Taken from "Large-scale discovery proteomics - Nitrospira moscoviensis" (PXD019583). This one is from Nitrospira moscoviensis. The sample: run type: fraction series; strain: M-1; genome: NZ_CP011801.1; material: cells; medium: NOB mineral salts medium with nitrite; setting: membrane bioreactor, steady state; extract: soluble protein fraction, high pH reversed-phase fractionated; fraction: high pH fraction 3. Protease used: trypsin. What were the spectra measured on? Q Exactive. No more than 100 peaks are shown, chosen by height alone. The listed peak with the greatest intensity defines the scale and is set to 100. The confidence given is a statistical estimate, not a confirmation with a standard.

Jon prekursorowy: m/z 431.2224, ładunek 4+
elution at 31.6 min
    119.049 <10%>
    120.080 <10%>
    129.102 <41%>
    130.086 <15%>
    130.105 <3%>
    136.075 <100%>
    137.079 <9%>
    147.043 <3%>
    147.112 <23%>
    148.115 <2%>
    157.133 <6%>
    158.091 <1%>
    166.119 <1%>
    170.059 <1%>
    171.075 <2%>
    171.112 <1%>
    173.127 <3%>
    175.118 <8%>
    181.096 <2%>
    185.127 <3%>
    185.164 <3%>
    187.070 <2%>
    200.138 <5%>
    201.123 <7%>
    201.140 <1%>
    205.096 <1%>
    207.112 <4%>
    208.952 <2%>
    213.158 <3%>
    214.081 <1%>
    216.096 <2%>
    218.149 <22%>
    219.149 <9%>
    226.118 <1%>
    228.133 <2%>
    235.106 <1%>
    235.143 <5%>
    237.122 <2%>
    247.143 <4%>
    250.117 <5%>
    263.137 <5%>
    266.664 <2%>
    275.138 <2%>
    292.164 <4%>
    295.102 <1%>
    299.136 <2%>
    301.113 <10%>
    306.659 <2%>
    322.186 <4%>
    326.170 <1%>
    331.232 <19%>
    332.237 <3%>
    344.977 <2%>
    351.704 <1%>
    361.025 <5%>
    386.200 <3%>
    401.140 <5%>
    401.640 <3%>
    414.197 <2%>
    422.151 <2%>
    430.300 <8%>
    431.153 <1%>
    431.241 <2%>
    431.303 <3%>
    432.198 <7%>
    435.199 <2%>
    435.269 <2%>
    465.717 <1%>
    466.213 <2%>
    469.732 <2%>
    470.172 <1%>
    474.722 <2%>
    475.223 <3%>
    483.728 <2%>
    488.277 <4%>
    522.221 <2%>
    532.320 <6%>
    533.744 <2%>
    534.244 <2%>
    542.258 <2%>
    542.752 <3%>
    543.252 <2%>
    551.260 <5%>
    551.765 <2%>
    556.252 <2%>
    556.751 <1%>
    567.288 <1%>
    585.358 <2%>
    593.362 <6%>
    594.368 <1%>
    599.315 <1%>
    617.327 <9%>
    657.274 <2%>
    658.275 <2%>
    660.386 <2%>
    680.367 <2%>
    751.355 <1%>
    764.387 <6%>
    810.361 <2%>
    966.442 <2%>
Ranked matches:
* YKDDKTNTYYVLAK 99%
Monoisotopic mass: 1720.8672 Da
Mass error: -3.9 ppm
Share of listed intensity explained: 59%
Bonds covered: 8 of 13
Precursor neutral mass: 1720.860 Da
Fragment matches: 136.075: Y immonium; 129.102: y1-H2O; 147.112: y1; 218.149: y2; 331.232: y3; 130.086: y1-NH3; 137.079: Y immonium isotope; 201.123: y2-NH3; 593.362: y5; 157.133: internal LA-CO; 235.143: internal YV-CO; 200.138: y2-H2O; 263.137: internal YV; 292.164: b2; 185.127: internal LA; 185.164: internal VL-CO; 130.105: y1-H2O isotope; 332.237: y3 isotope; 213.158: internal VL; 522.221: b4; 556.252: b9-H2O++; 966.442: b8; 483.728: b8++; 474.722: b8-H2O++; 216.096: internal TN; 148.115: y1 isotope; 275.138: b2-NH3; 751.355: b6; 556.751: b9-H2O++ isotope; 594.368: y5 isotope; 201.140: y2-H2O isotope; 166.119: y3++